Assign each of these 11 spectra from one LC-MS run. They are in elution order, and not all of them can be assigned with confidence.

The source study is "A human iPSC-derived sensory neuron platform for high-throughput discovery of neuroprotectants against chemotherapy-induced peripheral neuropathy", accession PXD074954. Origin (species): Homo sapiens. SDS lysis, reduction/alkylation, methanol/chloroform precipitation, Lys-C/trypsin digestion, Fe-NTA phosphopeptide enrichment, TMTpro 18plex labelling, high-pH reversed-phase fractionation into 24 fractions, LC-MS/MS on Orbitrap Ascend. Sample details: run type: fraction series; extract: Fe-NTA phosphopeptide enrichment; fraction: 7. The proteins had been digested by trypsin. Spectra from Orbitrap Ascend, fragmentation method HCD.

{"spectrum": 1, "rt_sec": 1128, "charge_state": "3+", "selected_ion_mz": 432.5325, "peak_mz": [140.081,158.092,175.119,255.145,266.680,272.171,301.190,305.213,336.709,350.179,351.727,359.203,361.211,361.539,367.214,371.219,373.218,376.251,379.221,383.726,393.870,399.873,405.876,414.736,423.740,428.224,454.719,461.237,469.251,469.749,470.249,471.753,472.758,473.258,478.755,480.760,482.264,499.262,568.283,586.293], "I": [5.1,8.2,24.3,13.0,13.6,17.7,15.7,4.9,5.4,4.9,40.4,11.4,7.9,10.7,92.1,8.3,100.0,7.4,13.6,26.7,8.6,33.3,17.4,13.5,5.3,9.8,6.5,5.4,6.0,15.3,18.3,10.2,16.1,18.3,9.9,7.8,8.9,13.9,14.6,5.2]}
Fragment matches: {"y1-NH3": 158.092, "y1": 175.119, "y2-NH3": 255.145, "b2^2+": 266.680, "y2": 272.171, "b3-H3PO4^2+": 301.190, "intact tag": 305.213, "b4-H3PO4^2+": 336.709, "b3^2+": 350.179, "y3": 359.203, "b1": 376.251, "p-H3PO4^3+": 399.873, "y4-H3PO4": 428.224, "y5-H3PO4": 499.262}
Candidate peptides:
1. (+304.21)-ARS(+79.97)AS(+79.97)SPR (confidence 70%)
2. (+304.21)-ARS(+79.97)ASS(+79.97)PR (confidence 25%)
Localization is not certain.

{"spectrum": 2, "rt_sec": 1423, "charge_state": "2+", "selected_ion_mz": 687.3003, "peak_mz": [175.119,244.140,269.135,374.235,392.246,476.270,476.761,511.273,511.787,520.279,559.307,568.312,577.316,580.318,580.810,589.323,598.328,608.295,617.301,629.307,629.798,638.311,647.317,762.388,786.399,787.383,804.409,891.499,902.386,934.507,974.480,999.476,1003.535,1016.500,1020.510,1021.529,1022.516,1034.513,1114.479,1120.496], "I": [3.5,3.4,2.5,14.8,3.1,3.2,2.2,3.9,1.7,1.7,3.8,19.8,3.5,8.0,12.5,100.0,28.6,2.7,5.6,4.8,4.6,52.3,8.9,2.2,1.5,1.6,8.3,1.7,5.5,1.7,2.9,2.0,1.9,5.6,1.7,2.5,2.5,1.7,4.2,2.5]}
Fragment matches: {"y1": 175.119, "y2-H3PO4": 244.140, "p-H3PO4^2+": 638.311, "y7-H3PO4": 804.409, "y7": 902.386, "b6-H3PO4": 934.507}
Candidate peptides:
1. (+304.21)-S(+79.97)PSYGRS(+79.97)R (confidence 90%)

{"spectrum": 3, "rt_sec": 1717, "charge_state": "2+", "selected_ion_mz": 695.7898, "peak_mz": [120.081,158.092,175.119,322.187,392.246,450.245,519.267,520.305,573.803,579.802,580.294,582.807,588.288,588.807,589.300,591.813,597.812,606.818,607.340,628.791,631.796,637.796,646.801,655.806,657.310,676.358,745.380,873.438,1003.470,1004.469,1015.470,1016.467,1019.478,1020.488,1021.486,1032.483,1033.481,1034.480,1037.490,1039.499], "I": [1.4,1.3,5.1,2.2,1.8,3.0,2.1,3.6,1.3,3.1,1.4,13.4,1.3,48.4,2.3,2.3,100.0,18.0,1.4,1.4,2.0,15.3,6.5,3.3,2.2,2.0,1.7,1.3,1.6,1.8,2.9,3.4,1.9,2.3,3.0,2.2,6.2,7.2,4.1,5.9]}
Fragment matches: {"immonium F": 120.081, "y1-NH3": 158.092, "y1": 175.119, "y2": 322.187, "b1": 392.246, "y3": 450.245, "y4-H3PO4": 519.267, "b2": 520.305, "b3": 607.340, "p-H3PO4^2+": 646.801, "b4-H3PO4": 676.358}
Candidate peptides:
1. (+304.21)-SQSS(+79.97)S(+79.97)QFR (confidence 85%)
2. (+304.21)-SQS(+79.97)SS(+79.97)QFR (confidence 5%)
Localization is not certain.

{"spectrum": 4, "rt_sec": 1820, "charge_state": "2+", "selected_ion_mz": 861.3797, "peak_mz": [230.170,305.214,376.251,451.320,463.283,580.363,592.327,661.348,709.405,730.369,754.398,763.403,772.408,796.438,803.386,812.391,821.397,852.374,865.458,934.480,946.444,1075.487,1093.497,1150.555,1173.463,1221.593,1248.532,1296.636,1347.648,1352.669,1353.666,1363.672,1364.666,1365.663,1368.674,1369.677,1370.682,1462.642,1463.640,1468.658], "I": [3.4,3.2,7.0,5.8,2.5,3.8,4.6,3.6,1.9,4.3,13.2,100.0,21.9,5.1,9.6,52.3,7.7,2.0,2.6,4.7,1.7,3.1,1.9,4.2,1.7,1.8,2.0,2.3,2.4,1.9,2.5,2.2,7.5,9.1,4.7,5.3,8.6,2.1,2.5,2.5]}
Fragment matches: {"intact tag": 305.214, "b1": 376.251, "y1": 451.320, "b2": 463.283, "y2": 580.363, "b3": 592.327, "b4-H3PO4": 661.348, "y3": 709.405, "y4": 796.438, "p-H3PO4^2+": 812.391, "p-H2O^2+": 852.374, "y5-H3PO4": 865.458, "b8-H3PO4": 1173.463, "y8-H3PO4": 1248.532}
Candidate peptides:
1. (+304.21)-ASES(+79.97)S(+79.97)SEEK(+304.21) (confidence 95%)

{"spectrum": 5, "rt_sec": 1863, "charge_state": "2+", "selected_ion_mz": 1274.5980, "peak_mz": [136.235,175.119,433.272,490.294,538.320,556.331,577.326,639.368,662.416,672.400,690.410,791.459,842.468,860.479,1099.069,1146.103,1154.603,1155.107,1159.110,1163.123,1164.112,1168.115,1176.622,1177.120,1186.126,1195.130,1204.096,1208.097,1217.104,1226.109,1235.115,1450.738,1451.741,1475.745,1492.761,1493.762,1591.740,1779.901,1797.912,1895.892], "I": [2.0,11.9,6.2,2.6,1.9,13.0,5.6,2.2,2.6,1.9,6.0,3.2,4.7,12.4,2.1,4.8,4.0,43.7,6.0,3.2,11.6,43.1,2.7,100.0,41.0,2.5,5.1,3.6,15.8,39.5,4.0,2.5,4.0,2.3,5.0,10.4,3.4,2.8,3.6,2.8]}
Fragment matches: {"y1": 175.119, "b1": 433.272, "b2": 490.294, "y4-H2O": 538.320, "y4": 556.331, "b3": 577.326, "y5-H3PO4": 639.368, "a4": 662.416, "b4-H2O": 672.400, "b4": 690.410, "b5": 791.459, "b6-H3PO4": 860.479, "y13-H3PO4": 1492.761}
Candidate peptides:
1. (+304.21)-QGSITS(+79.97)PQANEQSVT(+79.97)PQRR (confidence 90%)

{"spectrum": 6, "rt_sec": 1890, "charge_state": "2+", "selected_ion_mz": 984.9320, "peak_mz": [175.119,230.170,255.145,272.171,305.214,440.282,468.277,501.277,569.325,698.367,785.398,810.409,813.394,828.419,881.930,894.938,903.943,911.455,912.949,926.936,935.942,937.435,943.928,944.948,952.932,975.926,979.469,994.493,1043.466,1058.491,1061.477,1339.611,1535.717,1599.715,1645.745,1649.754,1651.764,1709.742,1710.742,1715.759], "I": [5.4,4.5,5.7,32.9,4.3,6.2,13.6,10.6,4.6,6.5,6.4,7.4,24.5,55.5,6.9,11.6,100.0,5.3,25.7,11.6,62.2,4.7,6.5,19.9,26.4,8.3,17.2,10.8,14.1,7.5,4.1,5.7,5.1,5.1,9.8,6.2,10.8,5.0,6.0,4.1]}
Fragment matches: {"y1": 175.119, "y2-NH3": 255.145, "y2": 272.171, "intact tag": 305.214, "a1": 440.282, "b1": 468.277, "y4": 501.277, "b2": 569.325, "b3": 698.367, "a4": 785.398, "y7-H2O": 810.409, "b4": 813.394, "y7": 828.419, "y8-H3PO4": 911.455, "p-H3PO4^2+": 935.942, "p-CH4SO^2+": 952.932, "p-H2O^2+": 975.926, "b6-H3PO4": 1043.466, "y9-H3PO4": 1058.491, "b11-H3PO4": 1599.715}
Candidate peptides:
1. (+304.21)-YTEDM(+15.99)T(+79.97)PTEQTPR (confidence 90%)
2. (+304.21)-YTEDM(+15.99)TPT(+79.97)EQTPR (confidence 5%)
Localization is not certain.

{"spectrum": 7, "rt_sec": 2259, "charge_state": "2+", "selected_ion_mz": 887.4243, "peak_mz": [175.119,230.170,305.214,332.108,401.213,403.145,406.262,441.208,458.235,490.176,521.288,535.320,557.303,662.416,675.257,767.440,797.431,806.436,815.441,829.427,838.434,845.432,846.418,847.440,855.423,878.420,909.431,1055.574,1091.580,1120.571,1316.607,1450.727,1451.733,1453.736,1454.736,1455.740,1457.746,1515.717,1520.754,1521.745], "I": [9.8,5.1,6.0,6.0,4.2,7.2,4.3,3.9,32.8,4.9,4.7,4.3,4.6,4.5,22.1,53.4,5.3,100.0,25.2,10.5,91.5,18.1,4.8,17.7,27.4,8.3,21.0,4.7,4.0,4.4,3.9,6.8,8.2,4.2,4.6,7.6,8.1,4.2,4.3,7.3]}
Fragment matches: {"y1": 175.119, "intact tag": 305.214, "y3": 401.213, "y4-NH3": 441.208, "y4": 458.235, "b2": 521.288, "y5": 557.303, "y7": 767.440, "p-H3PO4^2+": 838.434, "p-CH4SO^2+": 855.423, "p-H2O^2+": 878.420, "b6-H3PO4": 909.431, "b9": 1316.607}
Candidate peptides:
1. (+304.21)-SEM(+15.99)TAS(+79.97)PLVGPER (confidence 90%)
2. (+304.21)-SEM(+15.99)T(+79.97)ASPLVGPER (confidence 10%)
Localization is not certain.

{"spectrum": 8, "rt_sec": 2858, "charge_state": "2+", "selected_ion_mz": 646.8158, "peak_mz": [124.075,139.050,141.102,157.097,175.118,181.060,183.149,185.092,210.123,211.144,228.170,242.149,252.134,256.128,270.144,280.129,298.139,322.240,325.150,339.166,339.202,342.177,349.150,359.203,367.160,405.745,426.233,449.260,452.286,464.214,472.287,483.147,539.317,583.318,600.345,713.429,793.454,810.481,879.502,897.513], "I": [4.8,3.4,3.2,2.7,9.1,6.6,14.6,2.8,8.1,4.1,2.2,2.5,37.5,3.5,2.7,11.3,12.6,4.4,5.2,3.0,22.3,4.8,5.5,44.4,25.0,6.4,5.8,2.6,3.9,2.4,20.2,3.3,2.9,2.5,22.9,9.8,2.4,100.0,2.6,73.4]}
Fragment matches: {"internal SP-CO": 157.097, "y1": 175.118, "internal PI-CO": 183.149, "internal SP": 185.092, "internal PI": 211.144, "internal IQ": 242.149, "b3-H3PO4": 298.139, "internal PIQ": 339.202, "y3-NH3": 342.177, "y3": 359.203, "y7^2+": 405.745, "internal SPIQ": 426.233, "y8^2+": 449.260, "internal PIQI": 452.286, "y4": 472.287, "b4": 483.147, "y5-NH3": 583.318, "y5": 600.345, "y6": 713.429, "y7-NH3": 793.454, "y7": 810.481, "y8-H2O": 879.502, "y8": 897.513}
Candidate peptides:
1. (+42.01)-SS(+79.97)VSPIQIPSR (confidence 65%)
2. (+42.01)-S(+79.97)SVSPIQIPSR (confidence 30%)
Localization is not certain.

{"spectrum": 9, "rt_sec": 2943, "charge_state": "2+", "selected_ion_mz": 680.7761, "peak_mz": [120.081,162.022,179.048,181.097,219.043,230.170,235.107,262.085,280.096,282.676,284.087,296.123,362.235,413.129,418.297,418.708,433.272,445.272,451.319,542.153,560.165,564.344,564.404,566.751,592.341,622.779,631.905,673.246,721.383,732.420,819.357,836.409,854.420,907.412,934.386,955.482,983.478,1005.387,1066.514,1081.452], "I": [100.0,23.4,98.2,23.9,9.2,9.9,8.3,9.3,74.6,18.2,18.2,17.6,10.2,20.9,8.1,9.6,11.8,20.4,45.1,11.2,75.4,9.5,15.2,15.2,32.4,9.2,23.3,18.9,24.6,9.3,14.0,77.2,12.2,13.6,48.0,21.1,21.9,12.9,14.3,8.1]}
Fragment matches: {"immonium F": 120.081, "y1": 179.048, "y2-H2O": 262.085, "y2": 280.096, "b1": 362.235, "b2-H3PO4": 445.272, "b3-H3PO4": 592.341, "b4-H3PO4": 721.383, "b4": 819.357, "b5-H3PO4": 836.409, "b5": 934.386, "b6-H3PO4": 983.478, "b6": 1081.452}
Candidate peptides:
1. (+304.21)-GT(+79.97)FEDFTC(+57.02) (confidence 99%)

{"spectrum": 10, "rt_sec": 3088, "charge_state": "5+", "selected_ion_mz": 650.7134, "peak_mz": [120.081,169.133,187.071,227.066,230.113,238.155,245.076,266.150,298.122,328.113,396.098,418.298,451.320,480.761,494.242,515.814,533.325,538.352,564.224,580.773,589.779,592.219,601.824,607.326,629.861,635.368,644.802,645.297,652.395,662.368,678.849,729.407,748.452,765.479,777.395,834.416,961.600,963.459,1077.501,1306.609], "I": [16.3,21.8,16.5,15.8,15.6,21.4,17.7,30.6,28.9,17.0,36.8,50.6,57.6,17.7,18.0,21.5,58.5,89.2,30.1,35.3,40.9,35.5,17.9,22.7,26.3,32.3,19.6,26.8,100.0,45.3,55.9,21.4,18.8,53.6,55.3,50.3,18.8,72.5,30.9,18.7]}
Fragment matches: {"internal GE": 187.071, "internal DE-H2O": 227.066, "internal TQ": 230.113, "internal DE": 245.076, "internal PMS(+79.97)": 396.098, "b1": 418.298, "y1": 451.320, "y7-H3PO4^2+": 515.814, "b2": 533.325, "y2": 538.352, "internal PMS(+79.97)PV": 592.219, "y9-H3PO4^2+": 629.861, "y3-NH3": 635.368, "y3": 652.395, "b3": 662.368, "y9^2+": 678.849, "y4-NH3": 748.452, "y4": 765.479, "b4": 777.395, "b5": 834.416, "y6": 961.600, "b6": 963.459, "b7": 1077.501, "b9": 1306.609}
Candidate peptides:
1. (+304.21)-IDEDGENTQIEDTEPMS(+79.97)PVLNSK(+304.21) (confidence 99%)

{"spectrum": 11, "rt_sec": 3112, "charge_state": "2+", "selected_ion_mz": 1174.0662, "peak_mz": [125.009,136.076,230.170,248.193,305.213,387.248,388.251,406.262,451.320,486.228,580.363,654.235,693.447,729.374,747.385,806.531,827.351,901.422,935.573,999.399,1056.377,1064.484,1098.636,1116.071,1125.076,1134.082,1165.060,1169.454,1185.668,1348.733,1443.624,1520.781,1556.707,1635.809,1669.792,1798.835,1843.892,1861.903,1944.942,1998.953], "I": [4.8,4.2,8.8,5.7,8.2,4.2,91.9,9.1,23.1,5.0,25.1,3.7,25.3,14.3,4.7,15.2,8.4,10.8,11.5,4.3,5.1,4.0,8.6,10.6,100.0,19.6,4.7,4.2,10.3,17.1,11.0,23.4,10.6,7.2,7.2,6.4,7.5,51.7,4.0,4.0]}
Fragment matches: {"immonium Y": 136.076, "intact tag": 305.213, "y1": 451.320, "b1": 486.228, "y2": 580.363, "y3": 693.447, "b4-H3PO4": 729.374, "y4": 806.531, "b4": 827.351, "b6-H3PO4": 901.422, "y5": 935.573, "b6": 999.399, "b7-H3PO4": 1064.484, "y6": 1098.636, "p-H3PO4^2+": 1125.076, "p-H2O^2+": 1165.060, "y7": 1185.668, "y8": 1348.733, "b10-H3PO4": 1443.624, "y10": 1520.781, "b11-H3PO4": 1556.707, "y11": 1635.809, "b12-H3PO4": 1669.792, "b13-H3PO4": 1798.835, "y13-H2O": 1843.892, "y13": 1861.903}
Candidate peptides:
1. (+304.21)-T(+79.97)PEDGDYSYEIIEK(+304.21) (confidence 99%)